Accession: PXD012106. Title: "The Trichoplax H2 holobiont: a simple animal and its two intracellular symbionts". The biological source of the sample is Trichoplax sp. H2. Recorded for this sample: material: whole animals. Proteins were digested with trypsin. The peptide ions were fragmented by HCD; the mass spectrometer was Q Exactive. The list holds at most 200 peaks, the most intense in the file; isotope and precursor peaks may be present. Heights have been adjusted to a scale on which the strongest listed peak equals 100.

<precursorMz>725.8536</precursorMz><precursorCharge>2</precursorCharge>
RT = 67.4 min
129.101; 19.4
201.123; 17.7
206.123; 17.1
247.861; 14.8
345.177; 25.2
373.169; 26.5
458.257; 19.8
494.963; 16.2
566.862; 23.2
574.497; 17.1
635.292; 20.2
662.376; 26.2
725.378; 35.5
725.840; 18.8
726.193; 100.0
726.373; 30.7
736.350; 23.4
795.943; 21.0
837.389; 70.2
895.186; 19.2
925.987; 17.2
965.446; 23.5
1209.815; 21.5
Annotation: [(635.292, "y6"), (736.350, "y7 +T"), (837.389, "y8 +T"), (965.446, "y9 +Q"), (201.123, "b2 +IS"), (373.169, "b4 +DG"), (129.101, "y1-H2O"), (345.177, "a4")]
Possible sequences: {"ISDGLQTTASSDQK": "90%"}
Precursor mass error: -1.4 ppm | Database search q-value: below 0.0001 | Protein: LIM zinc-binding domain-containing protein (TRIADDRAFT_58696, B3S3F2) | Observed mass: 1449.693 Da | Residues the ladder does not order: I1-S2, D3-G4, A9-K14